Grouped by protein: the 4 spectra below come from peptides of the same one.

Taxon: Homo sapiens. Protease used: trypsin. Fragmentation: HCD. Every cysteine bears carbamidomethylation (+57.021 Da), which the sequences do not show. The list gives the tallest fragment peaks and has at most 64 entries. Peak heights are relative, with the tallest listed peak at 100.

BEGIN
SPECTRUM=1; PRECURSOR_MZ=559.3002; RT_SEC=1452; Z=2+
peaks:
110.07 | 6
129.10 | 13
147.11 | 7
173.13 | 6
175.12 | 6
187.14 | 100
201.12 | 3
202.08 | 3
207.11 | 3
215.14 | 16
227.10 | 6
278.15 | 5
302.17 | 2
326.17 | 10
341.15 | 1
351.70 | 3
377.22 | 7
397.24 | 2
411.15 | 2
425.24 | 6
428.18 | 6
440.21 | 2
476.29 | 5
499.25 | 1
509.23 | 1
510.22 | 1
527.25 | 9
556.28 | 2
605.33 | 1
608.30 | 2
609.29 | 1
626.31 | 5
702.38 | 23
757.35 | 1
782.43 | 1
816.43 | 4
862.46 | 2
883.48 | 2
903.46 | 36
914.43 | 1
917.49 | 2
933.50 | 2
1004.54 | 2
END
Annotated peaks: 147.11 is y1, 278.15 is y2, 377.22 is y3, 476.29 is y4, 605.33 is y5, 702.38 is y6, 351.70 is y6^2, 816.43 is y7, 903.46 is y8, 215.14 is b2, 302.17 is b3, 129.10 is y1-18, 187.14 is a2, 173.13 is internal IS-28, 201.12 is internal IS, 202.08 is internal SN, 227.10 is internal PE, 326.17 is internal PEV, 341.15 is internal NPE, 425.24 is internal PEVV, 428.18 is internal SNPE, 440.21 is internal NPEV, 556.28 is internal PEVVM
Proposed sequence: TISNPEVVMK - 0.99

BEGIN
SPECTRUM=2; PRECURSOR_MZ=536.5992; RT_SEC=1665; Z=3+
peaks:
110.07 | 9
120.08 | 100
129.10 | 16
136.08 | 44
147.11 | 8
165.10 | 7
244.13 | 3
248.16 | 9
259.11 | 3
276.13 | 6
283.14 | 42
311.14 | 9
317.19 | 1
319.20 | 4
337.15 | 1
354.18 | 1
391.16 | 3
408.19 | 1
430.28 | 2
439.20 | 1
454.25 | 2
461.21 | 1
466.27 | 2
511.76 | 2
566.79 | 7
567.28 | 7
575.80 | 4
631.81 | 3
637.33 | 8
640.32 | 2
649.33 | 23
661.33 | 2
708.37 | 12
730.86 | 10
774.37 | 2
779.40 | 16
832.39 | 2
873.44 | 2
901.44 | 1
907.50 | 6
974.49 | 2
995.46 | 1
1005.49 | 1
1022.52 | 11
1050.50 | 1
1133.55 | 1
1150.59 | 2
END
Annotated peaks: 147.11 is y1, 248.16 is y2, 319.20 is y3, 466.27 is y4, 637.33 is y6, 708.37 is y7, 779.40 is y8, 907.50 is y9, 454.25 is y9^2, 1022.52 is y10, 511.76 is y10^2, 1150.59 is y11, 575.80 is y11^2, 649.33 is y12^2, 730.86 is y13^2, 311.14 is b2, 129.10 is y1-18, 1005.49 is y10-17, 1133.55 is y11-17, 566.79 is y11-18^2, 567.28 is y11-17^2, 640.32 is y12-18^2, 283.14 is a2, 244.13 is internal DK, 276.13 is internal FQ, 391.16 is internal FQD, 439.20 is internal YFQ, 120.08 is Imm-F, 136.08 is Imm-Y
Proposed sequence: FYFQDKAAGNFATK - 0.99

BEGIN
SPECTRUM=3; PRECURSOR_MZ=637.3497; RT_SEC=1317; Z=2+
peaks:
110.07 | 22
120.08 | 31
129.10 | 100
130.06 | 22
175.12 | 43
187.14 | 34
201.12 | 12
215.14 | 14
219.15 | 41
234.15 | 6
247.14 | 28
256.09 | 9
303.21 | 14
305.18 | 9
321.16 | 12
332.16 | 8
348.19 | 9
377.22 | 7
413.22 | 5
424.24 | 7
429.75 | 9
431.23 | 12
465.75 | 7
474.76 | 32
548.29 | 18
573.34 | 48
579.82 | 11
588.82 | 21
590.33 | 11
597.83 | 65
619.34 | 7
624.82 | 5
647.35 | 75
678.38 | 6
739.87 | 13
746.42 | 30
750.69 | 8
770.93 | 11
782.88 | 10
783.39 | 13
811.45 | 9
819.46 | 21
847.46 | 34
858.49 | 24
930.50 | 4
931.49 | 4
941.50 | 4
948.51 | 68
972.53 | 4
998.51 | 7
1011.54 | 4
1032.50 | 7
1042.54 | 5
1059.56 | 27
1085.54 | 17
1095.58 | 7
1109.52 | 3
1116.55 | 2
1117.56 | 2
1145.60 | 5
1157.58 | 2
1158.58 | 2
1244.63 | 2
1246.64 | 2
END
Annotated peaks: 175.12 is y1, 303.21 is y2, 858.49 is y7, 429.75 is y7^2, 972.53 is y8, 1059.56 is y9, 215.14 is b2, 1042.54 is y9-17, 187.14 is a2
Proposed sequence: TISNPEVVMKR - 0.98

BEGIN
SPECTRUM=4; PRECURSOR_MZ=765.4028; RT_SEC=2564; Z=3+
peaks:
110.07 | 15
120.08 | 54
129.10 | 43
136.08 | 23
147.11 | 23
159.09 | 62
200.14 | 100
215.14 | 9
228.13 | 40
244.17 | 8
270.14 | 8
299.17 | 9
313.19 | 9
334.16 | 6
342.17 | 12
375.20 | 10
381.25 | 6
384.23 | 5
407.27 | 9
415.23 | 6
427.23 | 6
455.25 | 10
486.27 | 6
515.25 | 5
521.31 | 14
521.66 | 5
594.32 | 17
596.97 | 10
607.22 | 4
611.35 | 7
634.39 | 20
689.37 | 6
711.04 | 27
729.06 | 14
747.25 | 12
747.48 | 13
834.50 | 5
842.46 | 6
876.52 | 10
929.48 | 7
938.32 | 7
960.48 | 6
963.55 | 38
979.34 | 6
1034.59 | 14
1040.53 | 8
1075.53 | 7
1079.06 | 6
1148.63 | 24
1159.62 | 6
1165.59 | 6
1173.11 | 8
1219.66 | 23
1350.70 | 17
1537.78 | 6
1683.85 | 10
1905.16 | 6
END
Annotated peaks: 147.11 is y1, 407.27 is y3, 521.31 is y4, 634.39 is y5, 747.48 is y6, 876.52 is y7, 963.55 is y8, 1034.59 is y9, 1148.63 is y10, 1219.66 is y11, 1350.70 is y12, 1683.85 is y14, 228.13 is b2, 299.17 is b3, 427.23 is b5, 611.35 is b7, 1075.53 is b10, 129.10 is y1-18, 594.32 is b7-17, 200.14 is a2, 313.19 is internal IAGA, 334.16 is internal FW, 375.20 is internal LNF, 120.08 is Imm-F, 159.09 is Imm-W
Proposed sequence: NIAGALAFWMANASELLNFIK - 0.99

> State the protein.
Afadin (AFDN, P55196).